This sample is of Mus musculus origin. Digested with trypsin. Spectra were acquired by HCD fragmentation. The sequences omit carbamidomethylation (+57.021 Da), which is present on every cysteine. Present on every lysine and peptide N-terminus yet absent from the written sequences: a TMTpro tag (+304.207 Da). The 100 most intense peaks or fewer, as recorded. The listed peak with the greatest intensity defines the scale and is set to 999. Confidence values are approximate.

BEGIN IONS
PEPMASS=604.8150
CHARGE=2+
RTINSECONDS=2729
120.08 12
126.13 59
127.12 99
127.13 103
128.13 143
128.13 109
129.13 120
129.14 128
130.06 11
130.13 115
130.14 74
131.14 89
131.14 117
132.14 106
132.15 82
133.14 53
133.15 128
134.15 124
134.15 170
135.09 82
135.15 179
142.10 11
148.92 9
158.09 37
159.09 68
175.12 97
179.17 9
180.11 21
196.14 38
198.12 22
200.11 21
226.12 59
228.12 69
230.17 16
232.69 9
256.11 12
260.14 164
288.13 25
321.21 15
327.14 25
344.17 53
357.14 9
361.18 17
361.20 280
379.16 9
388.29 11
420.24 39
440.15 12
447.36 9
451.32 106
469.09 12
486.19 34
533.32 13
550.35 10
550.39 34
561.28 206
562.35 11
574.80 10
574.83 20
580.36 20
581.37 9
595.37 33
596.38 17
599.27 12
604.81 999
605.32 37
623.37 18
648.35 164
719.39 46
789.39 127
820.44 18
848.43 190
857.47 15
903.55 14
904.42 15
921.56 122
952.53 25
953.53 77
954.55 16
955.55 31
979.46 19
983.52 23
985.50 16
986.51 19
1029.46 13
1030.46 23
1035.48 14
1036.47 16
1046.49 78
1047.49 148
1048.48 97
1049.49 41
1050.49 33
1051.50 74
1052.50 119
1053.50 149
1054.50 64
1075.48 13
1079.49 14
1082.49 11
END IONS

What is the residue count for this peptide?
It has 7 residues.

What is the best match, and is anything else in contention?
DLDAEWR
Confidence: 0.98
Competing matches: none

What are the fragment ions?
- reporter, 126.13
- reporter, 127.12
- reporter, 127.13
- reporter, 128.13
- reporter, 128.13
- reporter, 129.13
- reporter, 129.14
- reporter, 130.13
- reporter, 130.14
- reporter, 131.14
- reporter, 131.14
- reporter, 132.14
- reporter, 132.15
- reporter, 133.14
- reporter, 133.15
- reporter, 134.15
- reporter, 134.15
- reporter, 135.15
- y1-NH3, 158.09
- immonium W, 159.09
- y1, 175.12
- y2-NH3, 344.17
- y2, 361.20
- b1, 420.24
- b2, 533.32
- y4, 561.28
- precursor++, 604.81
- precursor++ M+1, 605.32
- b3, 648.35
- b4, 719.39
- y6, 789.39
- a5, 820.44
- b5, 848.43

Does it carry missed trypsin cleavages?
None.

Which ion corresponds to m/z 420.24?
Peak at m/z 420.24, assigned b1: the first residue (D), charge 1+.

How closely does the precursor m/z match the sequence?
With a calculated m/z of 604.8152, the error comes to -0.3 ppm.

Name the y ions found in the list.
y1, y2, y4 and y6.